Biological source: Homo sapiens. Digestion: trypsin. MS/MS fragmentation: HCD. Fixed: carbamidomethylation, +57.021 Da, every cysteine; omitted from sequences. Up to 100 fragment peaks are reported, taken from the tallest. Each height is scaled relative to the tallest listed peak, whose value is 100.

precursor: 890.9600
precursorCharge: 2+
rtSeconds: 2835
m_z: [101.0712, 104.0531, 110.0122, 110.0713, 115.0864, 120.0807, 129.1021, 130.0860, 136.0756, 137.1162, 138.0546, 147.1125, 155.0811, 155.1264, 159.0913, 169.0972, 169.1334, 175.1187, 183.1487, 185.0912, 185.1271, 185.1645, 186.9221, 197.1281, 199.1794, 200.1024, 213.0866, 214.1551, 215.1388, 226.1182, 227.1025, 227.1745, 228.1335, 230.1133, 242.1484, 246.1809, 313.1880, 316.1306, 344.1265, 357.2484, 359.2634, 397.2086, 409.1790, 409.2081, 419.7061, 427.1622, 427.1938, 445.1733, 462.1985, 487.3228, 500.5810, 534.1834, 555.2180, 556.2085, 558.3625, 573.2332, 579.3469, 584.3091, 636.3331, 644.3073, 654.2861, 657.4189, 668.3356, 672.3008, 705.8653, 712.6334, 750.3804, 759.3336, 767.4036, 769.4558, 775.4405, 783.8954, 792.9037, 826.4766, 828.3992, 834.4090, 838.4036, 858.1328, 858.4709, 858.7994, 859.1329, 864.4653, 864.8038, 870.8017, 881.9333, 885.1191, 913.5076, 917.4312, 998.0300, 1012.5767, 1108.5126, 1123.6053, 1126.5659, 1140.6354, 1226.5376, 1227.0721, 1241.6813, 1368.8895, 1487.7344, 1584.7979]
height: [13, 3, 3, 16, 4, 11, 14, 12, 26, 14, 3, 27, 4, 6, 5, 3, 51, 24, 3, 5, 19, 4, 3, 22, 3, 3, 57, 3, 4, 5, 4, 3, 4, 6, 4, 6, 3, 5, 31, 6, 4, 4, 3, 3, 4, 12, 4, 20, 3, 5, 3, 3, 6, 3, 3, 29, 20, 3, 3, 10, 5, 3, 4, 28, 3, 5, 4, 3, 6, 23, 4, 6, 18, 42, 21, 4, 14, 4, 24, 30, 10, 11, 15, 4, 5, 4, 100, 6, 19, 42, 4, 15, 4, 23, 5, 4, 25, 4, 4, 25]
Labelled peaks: 101.07 immonium Q, 104.05 immonium M, 129.10 y1-H2O, 130.09 y1-NH3, 147.11 y1, 169.13 a2, 197.13 b2, 246.18 y2, 313.19 int. AQL, 344.13 int. PDM, 359.26 y3, 409.21 b4, 445.17 int. PDMT, 487.32 y4, 558.36 y5, 573.23 int. PDMTQ, 672.30 int. PDMTQV, 769.46 y7, 783.90 y15-H2O++, 792.90 y15++, 826.48 y8, 913.51 y9, 1012.58 y10, 1123.61 y11-NH3, 1140.64 y11, 1241.68 y12, 1584.80 y15
Best match: PVPDMTQVSGPNAQLVK [very likely]
Calculated mass: 1779.9189 Da; Error: -7.6 ppm; Explained intensity: 51%; Bonds covered: 13 of 16; Protein match: Chromodomain-helicase-DNA-binding protein 7 (CHD7, Q9P2D1); Protein positions: 566-582; Taxon: Homo sapiens; Order taken from the database: P1-V2, P3-D4, P11-N12